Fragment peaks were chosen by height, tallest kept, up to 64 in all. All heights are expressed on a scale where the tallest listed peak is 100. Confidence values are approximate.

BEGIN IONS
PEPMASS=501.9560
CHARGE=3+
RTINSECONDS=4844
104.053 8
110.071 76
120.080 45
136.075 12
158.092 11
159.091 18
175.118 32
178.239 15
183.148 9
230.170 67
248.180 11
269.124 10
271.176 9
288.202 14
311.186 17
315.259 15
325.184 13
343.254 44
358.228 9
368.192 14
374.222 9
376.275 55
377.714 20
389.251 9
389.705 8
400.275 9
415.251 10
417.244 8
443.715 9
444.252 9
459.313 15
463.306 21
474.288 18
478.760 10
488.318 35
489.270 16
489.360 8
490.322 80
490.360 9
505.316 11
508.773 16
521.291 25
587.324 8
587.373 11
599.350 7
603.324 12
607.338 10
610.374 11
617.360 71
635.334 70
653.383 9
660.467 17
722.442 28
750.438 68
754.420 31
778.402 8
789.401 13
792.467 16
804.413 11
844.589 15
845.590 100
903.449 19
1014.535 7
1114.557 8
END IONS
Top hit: (tmt)-IFPYHEVTIR (confidence 99%)
PTMs: a TMT 6/10/11-plex tag on the N-terminus; Molecular formula: C69[13C]4H111N16[15N]O17; Calculated monoisotopic mass: 1502.8448 Da; Precursor error: +0.9 ppm; Matched intensity: 51%; Bond coverage: 9 of 9; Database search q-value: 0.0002; Source protein: Glycogen debranching enzyme (AGL, A0ABI7YP35); Location: 1306-1315; Taxon: Felis catus; Measured neutral mass: 1502.846 Da
Peak identities: 175.12: y1 | 288.20: y2 | 389.25: y3 | 488.32: y4 | 617.36: y5 | 754.42: y6 | 377.71: y6++ | 1014.54: y8 | 343.25: b1 | 490.32: b2 | 587.37: b3 | 750.44: b4 | 444.25: b5++ | 508.77: b6++ | 158.09: y1-NH3 | 271.18: y2-NH3 | 599.35: y5-H2O | 315.26: a1 | 722.44: a4 | 110.07: H immonium | 120.08: F immonium | 136.08: Y immonium | 230.17: cleaved tag

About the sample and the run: Material from Felis catus was analysed. Recorded for this sample: material: kidney cortex. Proteins were subjected to digestion with trypsin. The instrument was Orbitrap Fusion Lumos.